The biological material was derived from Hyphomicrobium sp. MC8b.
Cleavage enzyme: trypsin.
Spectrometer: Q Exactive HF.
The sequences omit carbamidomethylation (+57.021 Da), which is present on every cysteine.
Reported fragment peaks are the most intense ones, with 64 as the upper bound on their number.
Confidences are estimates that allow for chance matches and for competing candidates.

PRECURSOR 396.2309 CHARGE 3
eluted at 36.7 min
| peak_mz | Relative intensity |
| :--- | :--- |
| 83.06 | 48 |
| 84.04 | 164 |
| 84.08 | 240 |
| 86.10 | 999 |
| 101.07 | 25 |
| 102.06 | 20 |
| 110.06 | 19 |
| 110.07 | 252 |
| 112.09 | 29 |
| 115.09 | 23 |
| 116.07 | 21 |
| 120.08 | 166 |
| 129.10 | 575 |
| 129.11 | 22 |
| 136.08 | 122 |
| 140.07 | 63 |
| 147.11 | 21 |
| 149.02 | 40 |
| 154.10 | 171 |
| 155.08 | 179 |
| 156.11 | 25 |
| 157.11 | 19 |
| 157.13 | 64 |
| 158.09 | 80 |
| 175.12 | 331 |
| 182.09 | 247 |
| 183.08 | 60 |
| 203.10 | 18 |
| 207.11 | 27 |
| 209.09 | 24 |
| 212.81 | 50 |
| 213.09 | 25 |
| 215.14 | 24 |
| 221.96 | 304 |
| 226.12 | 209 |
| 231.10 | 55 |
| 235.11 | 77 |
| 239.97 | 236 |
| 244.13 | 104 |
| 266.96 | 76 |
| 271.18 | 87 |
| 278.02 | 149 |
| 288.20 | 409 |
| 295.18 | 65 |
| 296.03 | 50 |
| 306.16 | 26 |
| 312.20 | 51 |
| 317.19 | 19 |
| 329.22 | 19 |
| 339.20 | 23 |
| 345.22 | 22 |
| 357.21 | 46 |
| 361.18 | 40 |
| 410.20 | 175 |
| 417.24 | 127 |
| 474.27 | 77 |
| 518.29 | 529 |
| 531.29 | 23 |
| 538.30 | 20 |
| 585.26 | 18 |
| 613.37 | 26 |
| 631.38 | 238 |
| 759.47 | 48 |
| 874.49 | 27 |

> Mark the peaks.
86.10 L/I immonium; 518.29 y4; 288.20 y2; 175.12 y1; 182.09 b2-H2O; 84.08 K-NH3 immonium; 631.38 y5; 410.20 b4-H2O; 84.04 E-H2O immonium; 417.24 y3; 244.13 int. DK; 271.18 y2-NH3; 158.09 y1-NH3; 295.18 b3-H2O; 183.08 b2-NH3; 231.10 int. TE; 759.47 y6; 357.21 int. IDK; 112.09 R-NH3 immonium; 874.49 y7; 613.37 y5-H2O; 213.09 int. TE-H2O; 101.07 a1; 215.14 int. IT; 129.11 R immonium; 102.06 E immonium; 538.30 b5-H2O; 157.11 y1-H2O; 203.10 int. TE-CO

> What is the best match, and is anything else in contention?
QAIDKITELR
Match confidence: 0.99
Other possibilities: nothing close